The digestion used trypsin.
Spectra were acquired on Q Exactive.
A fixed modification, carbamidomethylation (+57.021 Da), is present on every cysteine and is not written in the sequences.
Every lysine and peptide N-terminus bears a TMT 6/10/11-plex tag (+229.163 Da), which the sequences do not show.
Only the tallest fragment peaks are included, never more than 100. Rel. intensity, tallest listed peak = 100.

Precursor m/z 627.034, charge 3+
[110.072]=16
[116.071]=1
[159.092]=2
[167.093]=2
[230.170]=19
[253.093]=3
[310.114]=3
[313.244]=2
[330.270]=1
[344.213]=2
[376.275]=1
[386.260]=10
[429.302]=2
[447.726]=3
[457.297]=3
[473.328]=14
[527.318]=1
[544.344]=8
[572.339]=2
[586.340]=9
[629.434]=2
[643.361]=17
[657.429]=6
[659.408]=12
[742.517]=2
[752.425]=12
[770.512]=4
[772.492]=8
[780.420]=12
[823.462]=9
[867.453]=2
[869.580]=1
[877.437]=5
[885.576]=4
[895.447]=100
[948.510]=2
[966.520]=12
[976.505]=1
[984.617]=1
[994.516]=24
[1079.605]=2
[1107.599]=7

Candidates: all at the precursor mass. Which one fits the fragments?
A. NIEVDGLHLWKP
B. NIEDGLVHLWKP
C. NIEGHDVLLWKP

Candidate C: NIEGHDVLLWKP. The b and y ion matches total 8 for A, 8 for B and 13 for C.

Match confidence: firm, 99%
Annotation:
116.071 y1 +P
473.328 y2 +K
659.408 y3 +W
772.492 y4 +L
885.576 y5 +L
344.213 b1 +N
457.297 b2 +I
586.340 b3 +E
643.361 b4 +G
780.420 b5 +H
895.447 b6 +D
994.516 b7 +V
1107.599 b8 +L
877.437 b6-18
976.505 b7-18
429.302 a2
752.425 a5
867.453 a6
966.520 a7
1079.605 a8
253.093 HD internal
310.114 GHD internal
544.344 WK internal
657.429 LWK internal
770.512 LLWK internal
110.072 H immonium
159.092 W immonium
230.170 intact tag